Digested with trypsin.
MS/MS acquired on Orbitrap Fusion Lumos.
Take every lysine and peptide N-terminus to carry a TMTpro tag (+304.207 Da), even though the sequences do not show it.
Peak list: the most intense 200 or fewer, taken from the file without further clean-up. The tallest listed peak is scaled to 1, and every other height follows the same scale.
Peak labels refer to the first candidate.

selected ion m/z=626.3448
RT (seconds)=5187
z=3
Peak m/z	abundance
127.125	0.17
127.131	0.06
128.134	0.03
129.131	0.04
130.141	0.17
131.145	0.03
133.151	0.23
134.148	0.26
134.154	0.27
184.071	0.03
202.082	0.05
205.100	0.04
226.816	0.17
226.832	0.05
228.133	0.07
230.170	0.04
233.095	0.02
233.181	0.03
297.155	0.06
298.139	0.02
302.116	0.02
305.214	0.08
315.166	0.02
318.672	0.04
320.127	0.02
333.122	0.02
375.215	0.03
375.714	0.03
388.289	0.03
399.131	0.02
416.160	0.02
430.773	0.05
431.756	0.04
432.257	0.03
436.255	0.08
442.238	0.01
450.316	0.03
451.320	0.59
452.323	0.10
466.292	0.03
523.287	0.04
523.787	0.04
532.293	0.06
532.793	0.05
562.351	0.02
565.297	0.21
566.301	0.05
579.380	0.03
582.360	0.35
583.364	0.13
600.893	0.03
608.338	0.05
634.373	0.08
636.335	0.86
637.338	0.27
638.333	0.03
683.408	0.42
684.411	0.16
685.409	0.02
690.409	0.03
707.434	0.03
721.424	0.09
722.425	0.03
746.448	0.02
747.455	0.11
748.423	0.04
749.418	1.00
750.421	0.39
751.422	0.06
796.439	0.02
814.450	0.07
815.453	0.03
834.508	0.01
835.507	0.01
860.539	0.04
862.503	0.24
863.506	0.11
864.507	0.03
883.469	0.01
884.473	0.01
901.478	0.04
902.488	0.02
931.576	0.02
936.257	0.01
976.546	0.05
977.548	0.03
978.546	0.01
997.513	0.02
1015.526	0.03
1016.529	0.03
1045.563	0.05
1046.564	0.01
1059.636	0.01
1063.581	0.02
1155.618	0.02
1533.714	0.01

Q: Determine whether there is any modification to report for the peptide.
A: No, there is none to report.

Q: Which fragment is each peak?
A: 749.418 b4, 636.335 b3, 451.320 y1, 683.408 y3, 750.421 b4 13C, 582.360 y2, 134.154 reporter, 637.338 b3 13C, 134.148 reporter, 862.503 b5, 133.151 reporter, 565.297 b2, 127.125 reporter, 130.141 reporter, 684.411 y3 13C, 583.364 y2 13C, 863.506 b5 13C, 452.323 y1 13C, 721.424 a4, 436.255 b1, 305.214 cleaved tag, 228.133 IN internal, 814.450 y4, 297.155 INS-H2O internal, 751.422 b4 13C2, 127.131 reporter, 202.082 NS internal, 608.338 a3, 1045.563 b7-H2O, 976.546 b6, 566.301 b2 13C, 129.131 reporter, 901.478 y5, 205.100 MT-CO internal, 977.548 b6 13C, 864.507 b5 13C2, 128.134 reporter, 1015.526 y6, 184.071 NS-H2O internal, 1016.529 y6 13C, 131.145 reporter, 722.425 a4 13C, 815.453 y4 13C, 902.488 y5 13C, 796.439 y4-H2O, 320.127 SMT internal, 302.116 SMT-H2O internal, 333.122 NSM internal, 685.409 y3 13C2, 1063.581 b7, 315.166 INS internal, 233.095 MT internal, 997.513 y6-H2O, 883.469 y5-H2O, 834.508 a5, 442.238 y5-H2O²⁺, 1046.564 b7-H2O 13C, 884.473 y5-H2O 13C, 978.546 b6 13C2, 835.507 a5 13C

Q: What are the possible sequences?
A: MEAIINSMTMK
Match probability: 99%
Apparently also in the isolation window: LTDILAAGLQQK, charge 3, m/z 627.05; its peaks: 579.380 y2, 634.373 b3, 707.434 y3, 747.455 b4, 860.539 b5, 931.576 b6, 1059.636 b8